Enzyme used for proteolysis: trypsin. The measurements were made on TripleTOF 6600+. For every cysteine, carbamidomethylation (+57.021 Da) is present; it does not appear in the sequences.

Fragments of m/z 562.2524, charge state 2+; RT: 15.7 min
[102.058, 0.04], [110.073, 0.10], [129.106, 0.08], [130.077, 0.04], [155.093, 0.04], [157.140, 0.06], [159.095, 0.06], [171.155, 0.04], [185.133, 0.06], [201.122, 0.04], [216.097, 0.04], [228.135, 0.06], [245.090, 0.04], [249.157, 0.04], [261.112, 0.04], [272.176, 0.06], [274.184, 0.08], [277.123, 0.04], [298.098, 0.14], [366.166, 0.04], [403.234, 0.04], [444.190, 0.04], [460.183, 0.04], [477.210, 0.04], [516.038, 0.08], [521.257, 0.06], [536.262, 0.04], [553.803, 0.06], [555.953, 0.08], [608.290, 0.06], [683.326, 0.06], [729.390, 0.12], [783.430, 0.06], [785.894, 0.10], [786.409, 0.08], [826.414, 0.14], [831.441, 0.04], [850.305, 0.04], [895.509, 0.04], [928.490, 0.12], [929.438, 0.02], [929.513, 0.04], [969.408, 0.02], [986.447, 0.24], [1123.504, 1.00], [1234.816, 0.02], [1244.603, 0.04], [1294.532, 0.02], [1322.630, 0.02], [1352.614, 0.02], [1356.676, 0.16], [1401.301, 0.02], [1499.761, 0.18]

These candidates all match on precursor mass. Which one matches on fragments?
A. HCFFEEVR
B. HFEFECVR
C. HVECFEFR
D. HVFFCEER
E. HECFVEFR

Selected: A, HCFFEEVR.

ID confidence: highly likely, 95%
Fragment ions:
- Imm-H, 110.073
- y2, 274.184
- b2, 298.098
- y3, 403.234
- y6, 826.414
- b6, 850.305
- y7-NH3, 969.408
- y7, 986.447
- prec, 1123.504